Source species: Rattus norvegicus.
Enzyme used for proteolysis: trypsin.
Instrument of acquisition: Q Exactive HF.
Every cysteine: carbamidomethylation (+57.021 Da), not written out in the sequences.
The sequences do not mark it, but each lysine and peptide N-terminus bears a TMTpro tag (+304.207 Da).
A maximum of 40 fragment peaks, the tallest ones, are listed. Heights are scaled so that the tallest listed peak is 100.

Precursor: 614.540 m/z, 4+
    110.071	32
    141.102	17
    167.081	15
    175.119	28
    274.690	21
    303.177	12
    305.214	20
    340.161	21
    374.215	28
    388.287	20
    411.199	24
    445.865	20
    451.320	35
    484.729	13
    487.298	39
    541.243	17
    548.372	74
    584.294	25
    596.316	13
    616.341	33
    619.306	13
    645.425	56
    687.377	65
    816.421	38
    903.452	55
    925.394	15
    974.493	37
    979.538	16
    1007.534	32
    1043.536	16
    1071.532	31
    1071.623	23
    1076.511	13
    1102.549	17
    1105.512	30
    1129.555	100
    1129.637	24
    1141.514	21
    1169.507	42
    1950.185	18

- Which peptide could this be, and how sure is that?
  RM[Oxidation]S[Phospho]QEHPSQASEAELAQR, probability 0.95

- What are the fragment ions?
  y_6 (687.377) | y_8 (903.452) | b_6 (1169.507) | y_4 (487.298) | y_7 (816.421) | y_9 (974.493) | y_5 (616.341) | immonium H (110.071) | b_6-H3PO4 (1071.532) | b_6-CH4SO (1105.512) | y_3 (374.215) | y_1 (175.119) | a_6 (1141.514) | cleaved tag (305.214) | y_10 (1102.549) | y_2 (303.177)

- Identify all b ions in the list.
  b6.

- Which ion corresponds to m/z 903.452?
  m/z 903.452 is due to y_8, that is, the last 8 residues (SEAELAQR), charge 1+.